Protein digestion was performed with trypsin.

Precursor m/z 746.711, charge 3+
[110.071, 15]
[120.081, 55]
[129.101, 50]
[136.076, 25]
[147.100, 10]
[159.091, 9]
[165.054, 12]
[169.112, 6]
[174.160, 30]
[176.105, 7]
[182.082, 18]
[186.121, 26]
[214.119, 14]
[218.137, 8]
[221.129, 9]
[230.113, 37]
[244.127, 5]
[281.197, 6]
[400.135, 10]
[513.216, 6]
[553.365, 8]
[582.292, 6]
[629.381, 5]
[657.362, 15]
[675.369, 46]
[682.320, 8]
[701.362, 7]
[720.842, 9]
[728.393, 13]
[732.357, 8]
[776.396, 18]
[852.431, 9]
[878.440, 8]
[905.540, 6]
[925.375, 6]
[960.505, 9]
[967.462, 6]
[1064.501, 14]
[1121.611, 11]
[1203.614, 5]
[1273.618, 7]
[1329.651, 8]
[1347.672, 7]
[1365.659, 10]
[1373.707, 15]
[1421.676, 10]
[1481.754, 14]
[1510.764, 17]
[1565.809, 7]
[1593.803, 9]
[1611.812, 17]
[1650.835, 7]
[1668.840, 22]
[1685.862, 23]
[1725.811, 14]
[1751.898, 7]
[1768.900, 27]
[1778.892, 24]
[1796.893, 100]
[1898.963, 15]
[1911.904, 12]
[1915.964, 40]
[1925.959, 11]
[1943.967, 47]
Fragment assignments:
y1+ 182.082
b6+ 776.396
b10+ 1203.614
b12+ 1373.707
b13+ 1510.764
b14+ 1611.812
b15+ 1668.840
b16+ 1796.893
b17+ 1943.967
b14-H2O+ 1593.803
b15-H2O+ 1650.835
b16-H2O+ 1778.892
b17-H2O+ 1925.959
a16+ 1768.900
a17+ 1915.964
imm. H 110.071
imm. F 120.081
imm. Y 136.076
Likeliest peptide: LREETFIANEGLHTGQFIY
How sure: confident, 99%
PTMs: none; Elemental formula: C102H152N26O31; Calculated monoisotopic mass: 2237.1117 Da; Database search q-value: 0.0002; Neutral mass: 2237.111 Da; Order taken from the database: L1-F6, I7-E10, G11-L12